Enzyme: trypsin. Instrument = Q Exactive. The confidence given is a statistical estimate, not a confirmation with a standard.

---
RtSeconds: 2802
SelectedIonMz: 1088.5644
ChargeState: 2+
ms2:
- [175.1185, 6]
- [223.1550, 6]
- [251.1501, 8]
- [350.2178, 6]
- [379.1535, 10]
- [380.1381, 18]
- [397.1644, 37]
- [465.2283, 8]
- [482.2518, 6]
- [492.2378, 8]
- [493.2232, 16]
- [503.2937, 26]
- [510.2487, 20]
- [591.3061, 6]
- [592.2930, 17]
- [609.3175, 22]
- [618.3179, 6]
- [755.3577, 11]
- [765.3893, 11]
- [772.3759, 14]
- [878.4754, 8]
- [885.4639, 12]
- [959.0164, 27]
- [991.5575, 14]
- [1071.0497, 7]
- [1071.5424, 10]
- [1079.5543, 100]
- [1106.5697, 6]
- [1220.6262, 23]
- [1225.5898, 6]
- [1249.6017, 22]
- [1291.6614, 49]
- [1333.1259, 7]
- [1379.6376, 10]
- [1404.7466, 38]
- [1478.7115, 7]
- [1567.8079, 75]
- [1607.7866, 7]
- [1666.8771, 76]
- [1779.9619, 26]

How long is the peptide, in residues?
Residues: 18.

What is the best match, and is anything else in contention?
QMHIVYLANDILFDSLQR (prob. 99%)

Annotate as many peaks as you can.
y1+ (175.1185), y4+ (503.2937), y5+ (618.3179), y6+ (765.3893), y7+ (878.4754), y8+ (991.5575), y10+ (1220.6262), y11+ (1291.6614), y12+ (1404.7466), y13+ (1567.8079), y14+ (1666.8771), y15+ (1779.9619), y16++ (959.0164), b3+ (397.1644), b4+ (510.2487), b5+ (609.3175), b6+ (772.3759), b7+ (885.4639), b3-H2O+ (379.1535), b3-NH3+ (380.1381), b4-H2O+ (492.2378), b4-NH3+ (493.2232), b5-H2O+ (591.3061), b5-NH3+ (592.2930), b6-NH3+ (755.3577), a4+ (482.2518), parent-H2O++ (1079.5543), int HI-CO (223.1550), int HI (251.1501), int HIV (350.2178)

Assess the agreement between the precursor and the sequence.
The calculated m/z is 1088.5646, so the error is -0.2 ppm.